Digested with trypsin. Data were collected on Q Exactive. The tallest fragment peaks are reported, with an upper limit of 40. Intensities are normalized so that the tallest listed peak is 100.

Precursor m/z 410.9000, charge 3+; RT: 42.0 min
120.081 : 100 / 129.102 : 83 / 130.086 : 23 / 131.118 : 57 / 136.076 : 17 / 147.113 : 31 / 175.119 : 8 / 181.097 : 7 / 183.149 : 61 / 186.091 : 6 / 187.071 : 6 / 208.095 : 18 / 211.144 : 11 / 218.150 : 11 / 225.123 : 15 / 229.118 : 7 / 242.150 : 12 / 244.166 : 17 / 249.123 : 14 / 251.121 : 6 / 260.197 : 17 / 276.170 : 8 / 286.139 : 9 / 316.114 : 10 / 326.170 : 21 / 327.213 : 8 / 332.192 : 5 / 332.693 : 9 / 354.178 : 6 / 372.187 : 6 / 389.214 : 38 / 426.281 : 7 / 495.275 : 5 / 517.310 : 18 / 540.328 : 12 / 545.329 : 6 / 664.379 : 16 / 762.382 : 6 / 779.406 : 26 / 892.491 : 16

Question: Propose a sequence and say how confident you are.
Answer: LQPLDFKGNAK 0.99

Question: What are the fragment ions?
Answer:
| m/z | ion |
|---|---|
| 120.08 | imm. F |
| 129.10 | y1-H2O |
| 130.09 | y1-NH3 |
| 147.11 | y1 |
| 183.15 | internal PL-CO |
| 211.14 | internal PL |
| 218.15 | y2 |
| 225.12 | b2-NH3 |
| 229.12 | internal LD |
| 242.15 | b2 |
| 276.17 | internal FK |
| 326.17 | internal PLD |
| 332.19 | y3 |
| 332.69 | y6(2+) |
| 372.19 | y4-NH3 |
| 389.21 | y4 |
| 495.28 | y9(2+) |
| 517.31 | y5 |
| 664.38 | y6 |
| 762.38 | y7-NH3 |
| 779.41 | y7 |
| 892.49 | y8 |